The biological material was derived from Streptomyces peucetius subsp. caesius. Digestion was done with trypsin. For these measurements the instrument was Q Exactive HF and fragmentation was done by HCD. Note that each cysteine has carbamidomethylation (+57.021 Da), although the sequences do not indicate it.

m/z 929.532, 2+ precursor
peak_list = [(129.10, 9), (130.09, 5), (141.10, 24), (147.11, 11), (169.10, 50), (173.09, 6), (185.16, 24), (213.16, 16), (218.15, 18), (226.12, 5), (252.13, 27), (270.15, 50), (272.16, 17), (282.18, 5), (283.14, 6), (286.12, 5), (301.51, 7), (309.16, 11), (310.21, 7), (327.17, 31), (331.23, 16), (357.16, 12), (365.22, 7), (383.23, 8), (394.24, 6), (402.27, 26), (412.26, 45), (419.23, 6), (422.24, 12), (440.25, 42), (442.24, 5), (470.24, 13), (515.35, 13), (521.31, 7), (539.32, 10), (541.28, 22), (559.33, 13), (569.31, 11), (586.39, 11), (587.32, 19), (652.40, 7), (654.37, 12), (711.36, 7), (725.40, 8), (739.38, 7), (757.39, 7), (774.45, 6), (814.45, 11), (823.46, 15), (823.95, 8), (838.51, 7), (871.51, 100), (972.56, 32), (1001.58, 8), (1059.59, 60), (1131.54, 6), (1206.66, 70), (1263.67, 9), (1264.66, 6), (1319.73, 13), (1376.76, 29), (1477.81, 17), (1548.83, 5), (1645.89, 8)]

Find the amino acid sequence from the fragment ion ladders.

With a charge of 2+, the precursor at m/z 929.532 amounts to 1857.049 Da as a neutral molecule.

y series, C-terminal end first, starting from the mass of water plus a proton (19.018):
y1 147.11: +128.09 = K
y2 218.15: +71.04 = A
y3 331.23: +113.08 = L/I
y4 402.27: +71.04 = A
y5 515.35: +113.08 = L/I
y6 586.39: +71.04 = A
y8 774.45: +188.06 = possibly G + M, or S + T (order not shown)
y9 871.51: +97.06 = P
y10 972.56: +101.05 = T
y11 1059.59: +87.03 = S
y12 1206.66: +147.07 = F
y13 1319.73: +113.07 = L/I
y14 1376.76: +57.03 = G
y15 1477.81: +101.05 = T
y17 1645.89: +168.08 = possibly A + P (order not shown)
Whole peptide (MH+) minus the last y ion: 212.17 = possibly L/I + V (order not shown)

Beginning at a proton (1.007), read the b ions from the N-terminus:
b2 213.16: +212.15 = possibly L/I + V (order not shown)
b3 310.21: +97.05 = P
b(n) 539.32: +229.11 = possibly Q + T (order not shown)
b(n) 652.40: +113.08 = L/I

Given the precursor mass, the b ion at 310.21 and the y ion at 1477.81 break bonds that are 71.04 apart: A

Reading, N- to C-terminus: <212.15>PATGLFSTP<188.06>ALALAK (unresolved stretches are given as masses). Each L may be isoleucine.

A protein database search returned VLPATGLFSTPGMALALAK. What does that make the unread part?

- VL: calculated 212.152, observed 212.15
- GM: calculated 188.062, observed 188.06
The peptide's calculated mass is 1857.043 Da.

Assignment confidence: 0.99
Fragment assignments:
129.10 y1-H2O
130.09 y1-NH3
141.10 internal PA-CO
147.11 y1
169.10 internal PA
173.09 internal AT
185.16 a2
213.16 b2
218.15 y2
252.13 internal PAT-H2O
270.15 internal PAT
272.16 internal TGL
282.18 internal LPA
286.12 internal PGM
310.21 b3
327.17 internal PATG
331.23 y3
357.16 internal PGMA
383.23 internal LPAT
402.27 y4
419.23 internal TGLF
440.25 internal PATGL
470.24 internal PGMAL
515.35 y5
521.31 b6-H2O
539.32 b6
541.28 internal PGMALA
586.39 y6
587.32 internal PATGLF
652.40 b7
774.45 y8
814.45 y17-H2O(2+)
823.46 y17(2+)
871.51 y9
972.56 y10
1059.59 y11
1206.66 y12
1319.73 y13
1376.76 y14
1477.81 y15
1645.89 y17